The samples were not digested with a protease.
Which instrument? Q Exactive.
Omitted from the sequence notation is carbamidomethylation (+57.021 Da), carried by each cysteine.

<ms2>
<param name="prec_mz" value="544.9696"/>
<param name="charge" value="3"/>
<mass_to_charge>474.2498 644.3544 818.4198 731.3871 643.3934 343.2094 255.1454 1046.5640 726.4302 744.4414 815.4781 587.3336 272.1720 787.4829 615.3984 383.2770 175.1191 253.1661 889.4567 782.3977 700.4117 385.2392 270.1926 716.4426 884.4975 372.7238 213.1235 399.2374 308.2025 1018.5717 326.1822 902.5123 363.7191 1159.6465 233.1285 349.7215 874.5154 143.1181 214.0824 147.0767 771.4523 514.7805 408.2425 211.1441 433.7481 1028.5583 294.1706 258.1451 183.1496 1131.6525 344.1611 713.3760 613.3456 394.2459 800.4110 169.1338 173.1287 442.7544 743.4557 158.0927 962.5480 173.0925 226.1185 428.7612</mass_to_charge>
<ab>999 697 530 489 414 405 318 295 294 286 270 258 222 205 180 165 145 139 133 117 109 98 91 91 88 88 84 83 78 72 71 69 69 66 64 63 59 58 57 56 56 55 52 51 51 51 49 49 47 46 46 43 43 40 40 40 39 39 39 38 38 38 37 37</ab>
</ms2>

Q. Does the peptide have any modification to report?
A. No modification to report.

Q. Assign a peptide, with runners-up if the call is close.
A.
1. IRLPYTASSGLMAPR [firm]

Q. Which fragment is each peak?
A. 158.0927 y1-NH3, 173.0925 internal TA, 175.1191 y1, 183.1496 internal LP-CO, 211.1441 internal LP, 253.1661 b2-NH3, 255.1454 y2-NH3, 258.1451 internal SGL, 270.1926 b2, 272.1720 y2, 294.1706 y5 2+, 326.1822 y3-NH3, 343.2094 y3, 363.7191 b6-H2O 2+, 372.7238 b6 2+, 383.2770 b3, 399.2374 b7-H2O 2+, 408.2425 b7 2+, 442.7544 b8-H2O 2+, 474.2498 y4, 514.7805 b10-H2O 2+, 587.3336 y5, 615.3984 a5, 643.3934 b5, 644.3544 y6, 713.3760 y7-H2O, 716.4426 a6, 726.4302 b6-H2O, 731.3871 y7, 744.4414 b6, 787.4829 a7, 800.4110 y8-H2O, 815.4781 b7, 818.4198 y8, 874.5154 a8, 884.4975 b8-H2O, 889.4567 y9, 902.5123 b8, 1018.5717 a10, 1028.5583 b10-H2O, 1046.5640 b10, 1131.6525 a11, 1159.6465 b11

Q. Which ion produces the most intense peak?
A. m/z: 474.2498 | Ion: y4 | Description: the last 4 residues (MAPR), charge 1+

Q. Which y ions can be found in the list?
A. y1, y2, y3, y4, y5, y6, y7, y8 and y9.